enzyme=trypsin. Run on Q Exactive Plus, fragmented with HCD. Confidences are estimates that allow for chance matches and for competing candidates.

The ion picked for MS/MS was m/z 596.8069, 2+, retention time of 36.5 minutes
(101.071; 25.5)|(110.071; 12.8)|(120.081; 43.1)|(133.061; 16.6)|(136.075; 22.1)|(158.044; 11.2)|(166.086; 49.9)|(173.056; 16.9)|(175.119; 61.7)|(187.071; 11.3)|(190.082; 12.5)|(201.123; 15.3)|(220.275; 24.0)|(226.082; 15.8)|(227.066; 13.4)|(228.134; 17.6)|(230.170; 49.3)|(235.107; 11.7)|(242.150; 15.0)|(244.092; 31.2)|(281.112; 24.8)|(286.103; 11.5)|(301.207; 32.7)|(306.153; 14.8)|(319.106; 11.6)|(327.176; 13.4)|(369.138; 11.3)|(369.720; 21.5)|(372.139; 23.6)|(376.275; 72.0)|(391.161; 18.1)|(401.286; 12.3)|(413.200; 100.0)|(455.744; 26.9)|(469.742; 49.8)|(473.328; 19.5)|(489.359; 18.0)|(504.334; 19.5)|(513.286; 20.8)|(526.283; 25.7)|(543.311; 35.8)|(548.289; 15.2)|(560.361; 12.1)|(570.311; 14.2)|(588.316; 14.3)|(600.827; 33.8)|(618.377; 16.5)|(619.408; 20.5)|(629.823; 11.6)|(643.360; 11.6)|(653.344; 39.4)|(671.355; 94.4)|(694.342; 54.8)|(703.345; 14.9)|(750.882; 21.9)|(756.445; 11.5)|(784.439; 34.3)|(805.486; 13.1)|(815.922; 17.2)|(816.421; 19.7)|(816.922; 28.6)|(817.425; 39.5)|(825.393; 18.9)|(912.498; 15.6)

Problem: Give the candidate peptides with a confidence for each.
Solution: [TMT6plex]-APDGTLQDF
Confidence: confident, 99%
Could also be: none found

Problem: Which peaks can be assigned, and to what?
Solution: 101.071 [Q immonium], 120.081 [F immonium], 166.086 [y1], 230.170 [cleaved tag], 281.112 [y2], 301.207 [b1], 391.161 [y3-18], 513.286 [b3], 570.311 [b4], 643.360 [a5], 653.344 [b5-18], 671.355 [b5], 756.445 [a6], 784.439 [b6], 912.498 [b7]

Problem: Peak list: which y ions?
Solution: y1 and y2.

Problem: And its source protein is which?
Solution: Pyruvate:ferredoxin oxidoreductase (nifJ, A0ABX6NC80), residues 1123 to 1131.

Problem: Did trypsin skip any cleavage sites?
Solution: No site was missed.